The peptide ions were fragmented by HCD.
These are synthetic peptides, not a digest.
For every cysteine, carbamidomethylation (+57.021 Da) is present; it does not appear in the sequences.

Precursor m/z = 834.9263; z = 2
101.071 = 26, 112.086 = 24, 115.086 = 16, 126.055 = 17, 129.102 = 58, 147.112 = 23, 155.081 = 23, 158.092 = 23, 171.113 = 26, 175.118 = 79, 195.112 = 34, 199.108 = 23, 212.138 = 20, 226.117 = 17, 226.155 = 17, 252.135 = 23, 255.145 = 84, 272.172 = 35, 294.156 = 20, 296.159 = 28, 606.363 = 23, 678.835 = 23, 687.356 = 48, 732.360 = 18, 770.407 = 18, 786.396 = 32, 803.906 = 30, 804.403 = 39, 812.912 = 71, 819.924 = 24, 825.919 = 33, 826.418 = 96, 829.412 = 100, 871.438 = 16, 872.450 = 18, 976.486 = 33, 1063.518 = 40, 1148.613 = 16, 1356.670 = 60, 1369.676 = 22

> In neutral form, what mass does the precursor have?
1667.838 Da, calculated as (m/z − 1.00728) × 2.

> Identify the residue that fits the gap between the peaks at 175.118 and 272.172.
That is a gap of 97.054, so it matches proline (P) (residue mass 97.053).

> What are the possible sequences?
- PPTPGRSFPGATSGSPR - confident

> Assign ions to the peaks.
m/z 112.086: imm. R-NH3
m/z 155.081: PG internal
m/z 158.092: y1-NH3
m/z 171.113: PT-CO internal
m/z 175.118: y1
m/z 195.112: b2
m/z 199.108: PT internal
m/z 226.117: PGA internal
m/z 255.145: y2-NH3
m/z 272.172: y2
m/z 296.159: b3
m/z 678.835: y14-NH3++
m/z 687.356: y14++
m/z 732.360: y8
m/z 786.396: y16++
m/z 825.919: parent-H2O++
m/z 826.418: parent-NH3++
m/z 829.412: y9
m/z 976.486: y10
m/z 1063.518: y11
m/z 1356.670: y14-NH3